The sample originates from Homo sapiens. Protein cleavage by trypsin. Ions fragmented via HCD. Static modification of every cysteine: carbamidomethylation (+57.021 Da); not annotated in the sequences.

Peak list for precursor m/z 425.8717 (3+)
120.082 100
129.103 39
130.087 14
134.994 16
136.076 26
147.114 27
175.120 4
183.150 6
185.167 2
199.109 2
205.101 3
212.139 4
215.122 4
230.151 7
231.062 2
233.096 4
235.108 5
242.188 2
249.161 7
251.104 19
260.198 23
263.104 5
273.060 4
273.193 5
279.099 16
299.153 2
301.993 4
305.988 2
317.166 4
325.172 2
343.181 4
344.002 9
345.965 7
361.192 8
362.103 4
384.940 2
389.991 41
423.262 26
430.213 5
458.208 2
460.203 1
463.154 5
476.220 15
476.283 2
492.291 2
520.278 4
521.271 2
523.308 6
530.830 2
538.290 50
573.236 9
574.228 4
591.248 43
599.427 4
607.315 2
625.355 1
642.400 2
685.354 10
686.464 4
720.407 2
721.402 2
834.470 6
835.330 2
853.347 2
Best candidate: KTMN[Deamidated]DFDYLK - 99%
Modified residues: deamidation on N4
Formula: C57H86N12O19S
Calculated monoisotopic mass: 1274.5853 Da
Matched intensity: 74%
Stretches of unproven order: K1-T2
Interpreted peaks:
120.082 → Imm-F
129.103 → y1-H2O
130.087 → y1-NH3
136.076 → Imm-Y
147.114 → y1
205.101 → int(TM-CO)
212.139 → b2-H2O
230.151 → b2
231.062 → int(N[Deamidated]D)
233.096 → int(TM)
235.108 → int(DF-CO)
242.188 → y2-H2O
251.104 → int(DY-CO)
260.198 → y2
263.104 → int(DF)
279.099 → int(DY)
343.181 → y5++
361.192 → b3
362.103 → int(MN[Deamidated]D)
423.262 → y3
458.208 → y7++
463.154 → int(TMN[Deamidated]D)
476.220 → b4
520.278 → y4-H2O
538.290 → y4
573.236 → b5-H2O
591.248 → b5
685.354 → y5
835.330 → b7-H2O
853.347 → b7